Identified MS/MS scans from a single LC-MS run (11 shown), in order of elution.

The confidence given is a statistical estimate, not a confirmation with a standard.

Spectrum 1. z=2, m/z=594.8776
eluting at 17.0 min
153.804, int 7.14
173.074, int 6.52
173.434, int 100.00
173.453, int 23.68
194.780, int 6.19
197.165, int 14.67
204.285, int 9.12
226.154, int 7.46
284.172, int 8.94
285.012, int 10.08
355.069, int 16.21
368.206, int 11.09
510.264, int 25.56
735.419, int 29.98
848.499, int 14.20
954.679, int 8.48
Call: KVLLPKPEHK
Confidence: good
Explained intensity: 30%; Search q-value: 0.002; Protein match: Polyribonucleotide nucleotidyltransferase (pnp, Q18BI4); Position in protein: 692-701; Residues the ladder does not order: K1-L3, P5-K6, P7-E8, H9-K10
Peak annotations:
153.804, int 7.14 (?)
173.074, int 6.52 (?)
173.434, int 100.00 (?)
173.453, int 23.68 (?)
194.780, int 6.19 (?)
197.165, int 14.67 (?)
204.285, int 9.12 (?)
226.154, int 7.46 (?)
284.172, int 8.94 (y2)
285.012, int 10.08 (?)
355.069, int 16.21 (?)
368.206, int 11.09 (y6++)
510.264, int 25.56 (y4)
735.419, int 29.98 (y6)
848.499, int 14.20 (y7)
954.679, int 8.48 (?)

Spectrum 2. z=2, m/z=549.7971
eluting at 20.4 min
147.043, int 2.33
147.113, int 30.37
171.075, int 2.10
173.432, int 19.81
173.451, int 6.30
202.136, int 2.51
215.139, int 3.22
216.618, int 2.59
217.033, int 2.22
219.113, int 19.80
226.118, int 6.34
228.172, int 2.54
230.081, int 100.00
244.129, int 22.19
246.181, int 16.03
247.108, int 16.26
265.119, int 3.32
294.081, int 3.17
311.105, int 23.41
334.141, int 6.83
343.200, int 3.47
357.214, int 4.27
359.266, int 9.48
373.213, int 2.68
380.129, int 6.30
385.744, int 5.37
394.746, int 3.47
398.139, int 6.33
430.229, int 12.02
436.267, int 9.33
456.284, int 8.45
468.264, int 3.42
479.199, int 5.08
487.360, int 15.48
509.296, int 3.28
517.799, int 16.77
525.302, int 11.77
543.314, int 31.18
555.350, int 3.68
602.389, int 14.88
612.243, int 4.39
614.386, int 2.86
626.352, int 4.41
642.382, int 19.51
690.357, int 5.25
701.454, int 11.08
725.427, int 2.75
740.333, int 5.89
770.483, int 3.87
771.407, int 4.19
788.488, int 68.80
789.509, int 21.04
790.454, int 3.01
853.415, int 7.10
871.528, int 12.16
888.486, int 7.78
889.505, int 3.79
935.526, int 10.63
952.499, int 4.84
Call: YM(+15.99)SVDKIVK
Confidence: firm
Explained intensity: 52%; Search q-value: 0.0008; Protein match: Electron transfer flavoprotein small subunit (etfB1, Q188I4); Position in protein: 187-195; Residues the ladder does not order: none
Peak annotations:
147.043, int 2.33 (?)
147.113, int 30.37 (y1)
171.075, int 2.10 (?)
173.432, int 19.81 (?)
173.451, int 6.30 (?)
202.136, int 2.51 (?)
215.139, int 3.22 (?)
216.618, int 2.59 (?)
217.033, int 2.22 (?)
219.113, int 19.80 (?)
226.118, int 6.34 (?)
228.172, int 2.54 (y2-H2O)
230.081, int 100.00 (?)
244.129, int 22.19 (?)
246.181, int 16.03 (y2)
247.108, int 16.26 (b2-CH4SO)
265.119, int 3.32 (?)
294.081, int 3.17 (?)
311.105, int 23.41 (b2)
334.141, int 6.83 (b3-CH4SO)
343.200, int 3.47 (int(VDK))
357.214, int 4.27 (int(DKI))
359.266, int 9.48 (y3)
373.213, int 2.68 (?)
380.129, int 6.30 (b3-H2O)
385.744, int 5.37 (y7-H2O++)
394.746, int 3.47 (y7++)
398.139, int 6.33 (b3)
430.229, int 12.02 (int(SVDK))
436.267, int 9.33 (y8-CH4SO++)
456.284, int 8.45 (int(VDKI))
468.264, int 3.42 (y8++)
479.199, int 5.08 (b4-H2O)
487.360, int 15.48 (y4)
509.296, int 3.28 (?)
517.799, int 16.77 (prec-CH4SO++)
525.302, int 11.77 (?)
543.314, int 31.18 (?)
555.350, int 3.68 (?)
602.389, int 14.88 (y5)
612.243, int 4.39 (b5)
614.386, int 2.86 (?)
626.352, int 4.41 (?)
642.382, int 19.51 (?)
690.357, int 5.25 (?)
701.454, int 11.08 (y6)
725.427, int 2.75 (?)
740.333, int 5.89 (b6)
770.483, int 3.87 (y7-H2O)
771.407, int 4.19 (?)
788.488, int 68.80 (y7)
789.509, int 21.04 (?)
790.454, int 3.01 (?)
853.415, int 7.10 (b7)
871.528, int 12.16 (y8-CH4SO)
888.486, int 7.78 (b8-CH4SO)
889.505, int 3.79 (?)
935.526, int 10.63 (y8)
952.499, int 4.84 (?)

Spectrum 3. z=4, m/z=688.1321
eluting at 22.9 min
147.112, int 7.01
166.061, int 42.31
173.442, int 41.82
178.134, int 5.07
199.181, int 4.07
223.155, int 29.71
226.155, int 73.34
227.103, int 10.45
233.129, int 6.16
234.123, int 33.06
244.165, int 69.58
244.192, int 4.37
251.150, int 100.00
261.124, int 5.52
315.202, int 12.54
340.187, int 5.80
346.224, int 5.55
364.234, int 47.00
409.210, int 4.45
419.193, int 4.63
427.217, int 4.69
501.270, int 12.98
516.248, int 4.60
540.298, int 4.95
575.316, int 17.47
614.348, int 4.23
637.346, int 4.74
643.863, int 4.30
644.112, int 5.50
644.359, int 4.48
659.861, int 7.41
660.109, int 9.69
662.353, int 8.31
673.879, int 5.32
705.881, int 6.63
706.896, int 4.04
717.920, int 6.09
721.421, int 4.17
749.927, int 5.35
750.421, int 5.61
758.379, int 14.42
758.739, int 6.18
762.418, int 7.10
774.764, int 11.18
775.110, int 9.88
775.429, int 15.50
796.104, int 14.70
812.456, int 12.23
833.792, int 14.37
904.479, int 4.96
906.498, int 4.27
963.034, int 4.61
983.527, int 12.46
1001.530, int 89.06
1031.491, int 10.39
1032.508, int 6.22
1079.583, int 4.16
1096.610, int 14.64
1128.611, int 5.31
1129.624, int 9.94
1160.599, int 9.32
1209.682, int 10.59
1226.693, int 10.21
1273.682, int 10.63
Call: IHILGEM(+15.99)RKTISQPKPELSPYAPK
Confidence: firm
Explained intensity: 66%; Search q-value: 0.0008; Protein match: Polyribonucleotide nucleotidyltransferase (pnp, Q18BI4); Position in protein: 533-556; Residues the ladder does not order: L4-Q13, P20-Y21
Peak annotations:
147.112, int 7.01 (y1)
166.061, int 42.31 (?)
173.442, int 41.82 (?)
178.134, int 5.07 (?)
199.181, int 4.07 (?)
223.155, int 29.71 (a2)
226.155, int 73.34 (y2-H2O)
227.103, int 10.45 (int(PE))
233.129, int 6.16 (int(PY-CO))
234.123, int 33.06 (?)
244.165, int 69.58 (y2)
244.192, int 4.37 (?)
251.150, int 100.00 (b2)
261.124, int 5.52 (int(PY))
315.202, int 12.54 (y3)
340.187, int 5.80 (int(PEL))
346.224, int 5.55 (b3-H2O)
364.234, int 47.00 (b3)
409.210, int 4.45 (?)
419.193, int 4.63 (int(SPYA))
427.217, int 4.69 (int(PELS))
501.270, int 12.98 (y9++)
516.248, int 4.60 (?)
540.298, int 4.95 (?)
575.316, int 17.47 (y5)
614.348, int 4.23 (?)
637.346, int 4.74 (?)
643.863, int 4.30 (?)
644.112, int 5.50 (?)
644.359, int 4.48 (?)
659.861, int 7.41 (y23++++)
660.109, int 9.69 (y23++++ iso1)
662.353, int 8.31 (y6)
673.879, int 5.32 (?)
705.881, int 6.63 (?)
706.896, int 4.04 (?)
717.920, int 6.09 (?)
721.421, int 4.17 (?)
749.927, int 5.35 (?)
750.421, int 5.61 (?)
758.379, int 14.42 (?)
758.739, int 6.18 (?)
762.418, int 7.10 (b13++)
774.764, int 11.18 (?)
775.110, int 9.88 (?)
775.429, int 15.50 (y7)
796.104, int 14.70 (y21+++)
812.456, int 12.23 (b21+++)
833.792, int 14.37 (y22+++)
904.479, int 4.96 (y8)
906.498, int 4.27 (?)
963.034, int 4.61 (?)
983.527, int 12.46 (y9-H2O)
1001.530, int 89.06 (y9)
1031.491, int 10.39 (?)
1032.508, int 6.22 (?)
1079.583, int 4.16 (b19-NH3++)
1096.610, int 14.64 (?)
1128.611, int 5.31 (?)
1129.624, int 9.94 (y10)
1160.599, int 9.32 (?)
1209.682, int 10.59 (?)
1226.693, int 10.21 (y11)
1273.682, int 10.63 (?)

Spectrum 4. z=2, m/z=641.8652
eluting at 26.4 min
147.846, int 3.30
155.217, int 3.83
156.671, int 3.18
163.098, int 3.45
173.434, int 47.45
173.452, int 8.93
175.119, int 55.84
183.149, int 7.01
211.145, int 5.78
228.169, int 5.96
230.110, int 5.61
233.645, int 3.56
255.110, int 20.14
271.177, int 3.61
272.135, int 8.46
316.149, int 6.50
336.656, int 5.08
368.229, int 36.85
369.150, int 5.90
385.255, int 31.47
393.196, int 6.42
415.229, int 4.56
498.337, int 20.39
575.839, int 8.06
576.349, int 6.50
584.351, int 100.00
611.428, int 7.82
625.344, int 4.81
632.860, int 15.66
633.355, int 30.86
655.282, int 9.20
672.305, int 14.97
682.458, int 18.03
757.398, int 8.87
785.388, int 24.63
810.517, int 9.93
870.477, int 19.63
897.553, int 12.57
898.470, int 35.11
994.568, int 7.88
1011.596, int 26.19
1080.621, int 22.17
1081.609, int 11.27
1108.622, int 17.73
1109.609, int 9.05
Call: DRNSQAILPLR
Confidence: firm
Explained intensity: 82%; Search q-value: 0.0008; Protein match: DNA gyrase subunit B (gyrB, Q18C89); Position in protein: 437-447; Residues the ladder does not order: P9-L10
Peak annotations:
147.846, int 3.30 (?)
155.217, int 3.83 (?)
156.671, int 3.18 (?)
163.098, int 3.45 (?)
173.434, int 47.45 (?)
173.452, int 8.93 (?)
175.119, int 55.84 (y1)
183.149, int 7.01 (int(LP-CO))
211.145, int 5.78 (int(LP))
228.169, int 5.96 (?)
230.110, int 5.61 (?)
233.645, int 3.56 (?)
255.110, int 20.14 (b2-NH3)
271.177, int 3.61 (y2-NH3)
272.135, int 8.46 (b2)
316.149, int 6.50 (?)
336.656, int 5.08 (b6++)
368.229, int 36.85 (y3-NH3)
369.150, int 5.90 (b3-NH3)
385.255, int 31.47 (y3)
393.196, int 6.42 (b7++)
415.229, int 4.56 (?)
498.337, int 20.39 (y4)
575.839, int 8.06 (y10-NH3++)
576.349, int 6.50 (?)
584.351, int 100.00 (y10++)
611.428, int 7.82 (y5)
625.344, int 4.81 (?)
632.860, int 15.66 (prec-H2O++)
633.355, int 30.86 (prec-NH3++)
655.282, int 9.20 (b6-NH3)
672.305, int 14.97 (b6)
682.458, int 18.03 (y6)
757.398, int 8.87 (a7)
785.388, int 24.63 (b7)
810.517, int 9.93 (y7)
870.477, int 19.63 (a8)
897.553, int 12.57 (y8)
898.470, int 35.11 (b8)
994.568, int 7.88 (y9-NH3)
1011.596, int 26.19 (y9)
1080.621, int 22.17 (a10)
1081.609, int 11.27 (?)
1108.622, int 17.73 (b10)
1109.609, int 9.05 (?)

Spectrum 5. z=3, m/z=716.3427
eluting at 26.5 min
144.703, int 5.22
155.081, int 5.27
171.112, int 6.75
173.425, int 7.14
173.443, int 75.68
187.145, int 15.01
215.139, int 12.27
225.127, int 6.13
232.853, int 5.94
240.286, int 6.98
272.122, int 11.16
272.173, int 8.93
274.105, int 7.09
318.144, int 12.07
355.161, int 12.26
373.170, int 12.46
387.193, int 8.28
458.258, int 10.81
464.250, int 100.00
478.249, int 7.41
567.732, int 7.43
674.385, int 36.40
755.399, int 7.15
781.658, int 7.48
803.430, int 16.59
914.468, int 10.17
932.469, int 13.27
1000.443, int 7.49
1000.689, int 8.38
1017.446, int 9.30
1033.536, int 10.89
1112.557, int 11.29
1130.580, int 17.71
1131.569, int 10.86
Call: VGDTITDSNNPTEEPLPGYK
Confidence: good
Explained intensity: 59%; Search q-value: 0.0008; Protein match: Elongation factor 4 (lepA, Q182F4); Position in protein: 274-293; Residues the ladder does not order: V1-D3, I5-N10, P11-T12, P15-L16, P17-K20
Peak annotations:
144.703, int 5.22 (?)
155.081, int 5.27 (int(PG))
171.112, int 6.75 (?)
173.425, int 7.14 (?)
173.443, int 75.68 (?)
187.145, int 15.01 (int(TI-CO))
215.139, int 12.27 (int(TI))
225.127, int 6.13 (?)
232.853, int 5.94 (?)
240.286, int 6.98 (?)
272.122, int 11.16 (b3)
272.173, int 8.93 (?)
274.105, int 7.09 (int(GDT))
318.144, int 12.07 (int(PGY))
355.161, int 12.26 (b4-H2O)
373.170, int 12.46 (b4)
387.193, int 8.28 (?)
458.258, int 10.81 (?)
464.250, int 100.00 (y4)
478.249, int 7.41 (?)
567.732, int 7.43 (?)
674.385, int 36.40 (y6)
755.399, int 7.15 (?)
781.658, int 7.48 (?)
803.430, int 16.59 (y7)
914.468, int 10.17 (y8-H2O)
932.469, int 13.27 (y8)
1000.443, int 7.49 (?)
1000.689, int 8.38 (?)
1017.446, int 9.30 (b10)
1033.536, int 10.89 (?)
1112.557, int 11.29 (y10-H2O)
1130.580, int 17.71 (y10)
1131.569, int 10.86 (?)

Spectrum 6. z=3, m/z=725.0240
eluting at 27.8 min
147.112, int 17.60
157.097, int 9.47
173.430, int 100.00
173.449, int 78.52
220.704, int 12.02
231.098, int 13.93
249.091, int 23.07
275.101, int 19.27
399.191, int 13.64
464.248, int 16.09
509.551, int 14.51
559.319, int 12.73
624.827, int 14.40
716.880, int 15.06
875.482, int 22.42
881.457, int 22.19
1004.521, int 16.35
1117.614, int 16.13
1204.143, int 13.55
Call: M(+15.99)TYTEVSDILEKDDEKLK
Confidence: good
Explained intensity: 32%; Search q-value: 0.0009; Protein match: Ribonuclease R (rnr, Q185A2); Position in protein: 368-385; Residues the ladder does not order: M1-T2, T4-V6, S7-I9, K12-L17
Peak annotations:
147.112, int 17.60 (y1)
157.097, int 9.47 (?)
173.430, int 100.00 (?)
173.449, int 78.52 (?)
220.704, int 12.02 (?)
231.098, int 13.93 (?)
249.091, int 23.07 (b2)
275.101, int 19.27 (?)
399.191, int 13.64 (?)
464.248, int 16.09 (?)
509.551, int 14.51 (?)
559.319, int 12.73 (y9++)
624.827, int 14.40 (?)
716.880, int 15.06 (y12++)
875.482, int 22.42 (y7)
881.457, int 22.19 (y15++)
1004.521, int 16.35 (y8)
1117.614, int 16.13 (y9)
1204.143, int 13.55 (?)

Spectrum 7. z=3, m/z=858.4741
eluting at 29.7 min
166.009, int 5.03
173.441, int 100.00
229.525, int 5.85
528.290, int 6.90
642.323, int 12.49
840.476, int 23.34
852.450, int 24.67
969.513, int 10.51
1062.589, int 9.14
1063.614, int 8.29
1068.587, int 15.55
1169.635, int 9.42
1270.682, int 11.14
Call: ERIENPLPLLQTTVEPSKPQQR
Confidence: good
Explained intensity: 51%; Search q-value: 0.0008; Protein match: Tetracycline resistance protein Tn5397 (tetM, Q188V1); Position in protein: 337-358; Residues the ladder does not order: E1-N5, P6-L7, P8-L9, L10-Q11, P16-K18, P19-R22
Peak annotations:
166.009, int 5.03 (?)
173.441, int 100.00 (?)
229.525, int 5.85 (?)
528.290, int 6.90 (y4)
642.323, int 12.49 (b5)
840.476, int 23.34 (y7)
852.450, int 24.67 (b7)
969.513, int 10.51 (y8)
1062.589, int 9.14 (b9)
1063.614, int 8.29 (?)
1068.587, int 15.55 (y9)
1169.635, int 9.42 (y10)
1270.682, int 11.14 (y11)

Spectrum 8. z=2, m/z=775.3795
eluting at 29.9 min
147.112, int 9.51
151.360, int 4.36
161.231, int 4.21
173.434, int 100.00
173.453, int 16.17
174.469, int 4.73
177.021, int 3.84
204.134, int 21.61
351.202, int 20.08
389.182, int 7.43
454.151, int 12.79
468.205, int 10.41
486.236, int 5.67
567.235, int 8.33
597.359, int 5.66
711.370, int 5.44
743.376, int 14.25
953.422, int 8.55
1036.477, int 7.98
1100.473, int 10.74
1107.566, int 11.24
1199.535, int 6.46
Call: AGREGM(+15.99)SFTFVFGK
Confidence: good
Explained intensity: 37%; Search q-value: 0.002; Protein match: ATP-dependent RNA helicase CshA (CD630_07610, Q189V7); Position in protein: 337-350; Residues the ladder does not order: A1-T9
Peak annotations:
147.112, int 9.51 (y1)
151.360, int 4.36 (?)
161.231, int 4.21 (?)
173.434, int 100.00 (?)
173.453, int 16.17 (?)
174.469, int 4.73 (?)
177.021, int 3.84 (?)
204.134, int 21.61 (y2)
351.202, int 20.08 (y3)
389.182, int 7.43 (?)
454.151, int 12.79 (?)
468.205, int 10.41 (b9-H2O++)
486.236, int 5.67 (?)
567.235, int 8.33 (?)
597.359, int 5.66 (?)
711.370, int 5.44 (?)
743.376, int 14.25 (prec-CH4SO++)
953.422, int 8.55 (b9)
1036.477, int 7.98 (b10-CH4SO)
1100.473, int 10.74 (b10)
1107.566, int 11.24 (?)
1199.535, int 6.46 (b11)

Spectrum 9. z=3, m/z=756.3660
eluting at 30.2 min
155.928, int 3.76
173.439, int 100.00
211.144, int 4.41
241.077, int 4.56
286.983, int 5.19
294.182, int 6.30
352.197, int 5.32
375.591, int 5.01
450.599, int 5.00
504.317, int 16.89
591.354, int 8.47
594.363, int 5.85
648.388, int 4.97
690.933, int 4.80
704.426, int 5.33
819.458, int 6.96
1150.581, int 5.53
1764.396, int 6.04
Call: QGIAKLEM(+15.99)DDDSEDLSPLFK
Confidence: good
Explained intensity: 30%; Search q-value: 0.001; Protein match: Large ribosomal subunit assembly factor BipA (bipA, Q185Q6); Position in protein: 171-190; Residues the ladder does not order: Q1-D10, D11-E13, P17-L18, F19-K20
Peak annotations:
155.928, int 3.76 (?)
173.439, int 100.00 (?)
211.144, int 4.41 (?)
241.077, int 4.56 (?)
286.983, int 5.19 (?)
294.182, int 6.30 (y2)
352.197, int 5.32 (b4-H2O)
375.591, int 5.01 (?)
450.599, int 5.00 (?)
504.317, int 16.89 (y4)
591.354, int 8.47 (y5)
594.363, int 5.85 (b6-NH3)
648.388, int 4.97 (?)
690.933, int 4.80 (?)
704.426, int 5.33 (y6)
819.458, int 6.96 (y7)
1150.581, int 5.53 (y10)
1764.396, int 6.04 (?)

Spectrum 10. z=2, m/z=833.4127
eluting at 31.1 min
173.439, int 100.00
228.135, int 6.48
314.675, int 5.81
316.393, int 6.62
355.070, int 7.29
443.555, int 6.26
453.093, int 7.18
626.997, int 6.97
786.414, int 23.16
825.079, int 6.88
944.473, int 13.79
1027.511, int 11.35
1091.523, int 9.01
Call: LNFSLM(+15.99)GTPAEGLSGR
Confidence: good
Explained intensity: 30%; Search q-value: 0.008; Protein match: Anaerobic ribonucleoside triphosphate reductase (nrdD, Q18CJ6); Position in protein: 614-629; Residues the ladder does not order: L1-N2, F3-L5, G7-T8, P9-R16
Peak annotations:
173.439, int 100.00 (?)
228.135, int 6.48 (b2)
314.675, int 5.81 (?)
316.393, int 6.62 (?)
355.070, int 7.29 (?)
443.555, int 6.26 (?)
453.093, int 7.18 (?)
626.997, int 6.97 (?)
786.414, int 23.16 (y8)
825.079, int 6.88 (?)
944.473, int 13.79 (y10)
1027.511, int 11.35 (y11-CH4SO)
1091.523, int 9.01 (y11)

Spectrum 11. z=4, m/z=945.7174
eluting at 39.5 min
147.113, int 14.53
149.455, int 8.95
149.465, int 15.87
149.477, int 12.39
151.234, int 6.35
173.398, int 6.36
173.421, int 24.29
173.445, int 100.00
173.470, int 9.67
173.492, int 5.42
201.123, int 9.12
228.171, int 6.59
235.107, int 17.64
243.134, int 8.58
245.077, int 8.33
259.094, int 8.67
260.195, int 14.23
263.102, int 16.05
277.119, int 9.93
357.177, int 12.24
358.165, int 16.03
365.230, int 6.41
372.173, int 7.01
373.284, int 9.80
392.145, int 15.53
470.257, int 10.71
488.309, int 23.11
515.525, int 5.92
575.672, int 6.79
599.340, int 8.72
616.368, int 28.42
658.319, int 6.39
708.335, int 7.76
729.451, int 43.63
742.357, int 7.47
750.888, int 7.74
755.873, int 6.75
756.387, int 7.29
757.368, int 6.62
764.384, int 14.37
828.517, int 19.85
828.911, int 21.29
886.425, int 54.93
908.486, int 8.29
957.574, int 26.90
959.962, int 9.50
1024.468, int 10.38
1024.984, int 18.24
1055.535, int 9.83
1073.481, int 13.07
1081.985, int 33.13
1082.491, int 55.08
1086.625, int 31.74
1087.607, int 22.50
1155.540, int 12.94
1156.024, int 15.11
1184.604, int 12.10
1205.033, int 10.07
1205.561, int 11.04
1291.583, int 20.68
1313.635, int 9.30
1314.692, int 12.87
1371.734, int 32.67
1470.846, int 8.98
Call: VKEETLAHFEETLEDFEDFVGDIEEVLQDIIK
Confidence: firm
Explained intensity: 64%; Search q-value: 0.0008; Protein match: Polyribonucleotide nucleotidyltransferase (pnp, Q18BI4); Position in protein: 273-304; Residues the ladder does not order: V1-K2, E3-H8, T12-L13, D22-I23
Peak annotations:
147.113, int 14.53 (y1)
149.455, int 8.95 (?)
149.465, int 15.87 (?)
149.477, int 12.39 (?)
151.234, int 6.35 (?)
173.398, int 6.36 (?)
173.421, int 24.29 (?)
173.445, int 100.00 (?)
173.470, int 9.67 (?)
173.492, int 5.42 (?)
201.123, int 9.12 (?)
228.171, int 6.59 (b2)
235.107, int 17.64 (int(DF-CO))
243.134, int 8.58 (int(LE))
245.077, int 8.33 (int(ED))
259.094, int 8.67 (int(EE))
260.195, int 14.23 (y2)
263.102, int 16.05 (int(DF))
277.119, int 9.93 (int(FE))
357.177, int 12.24 (int(LQD))
358.165, int 16.03 (int(LED))
365.230, int 6.41 (y6++)
372.173, int 7.01 (?)
373.284, int 9.80 (y3)
392.145, int 15.53 (int(EDF))
470.257, int 10.71 (?)
488.309, int 23.11 (y4)
515.525, int 5.92 (?)
575.672, int 6.79 (?)
599.340, int 8.72 (y5-NH3)
616.368, int 28.42 (y5)
658.319, int 6.39 (?)
708.335, int 7.76 (?)
729.451, int 43.63 (y6)
742.357, int 7.47 (?)
750.888, int 7.74 (?)
755.873, int 6.75 (b13-NH3++)
756.387, int 7.29 (?)
757.368, int 6.62 (?)
764.384, int 14.37 (b13++)
828.517, int 19.85 (y7)
828.911, int 21.29 (b14++)
886.425, int 54.93 (b15++)
908.486, int 8.29 (b8)
957.574, int 26.90 (y8)
959.962, int 9.50 (b16++)
1024.468, int 10.38 (b17++)
1024.984, int 18.24 (?)
1055.535, int 9.83 (b9)
1073.481, int 13.07 (b18-NH3++)
1081.985, int 33.13 (b18++)
1082.491, int 55.08 (b18++ iso1)
1086.625, int 31.74 (y9)
1087.607, int 22.50 (?)
1155.540, int 12.94 (b19++)
1156.024, int 15.11 (?)
1184.604, int 12.10 (b10)
1205.033, int 10.07 (?)
1205.561, int 11.04 (?)
1291.583, int 20.68 (?)
1313.635, int 9.30 (b11)
1314.692, int 12.87 (y11)
1371.734, int 32.67 (y12)
1470.846, int 8.98 (?)

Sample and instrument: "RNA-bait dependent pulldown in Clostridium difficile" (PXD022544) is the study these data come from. The sample is from Clostridioides difficile 630. Sample conditions: strain: 630; material: cell lysate; extract: RNA-bait pull-down eluate (streptavidin beads). Digestion of the proteins employed trypsin. Instrument: Orbitrap Fusion, HCD.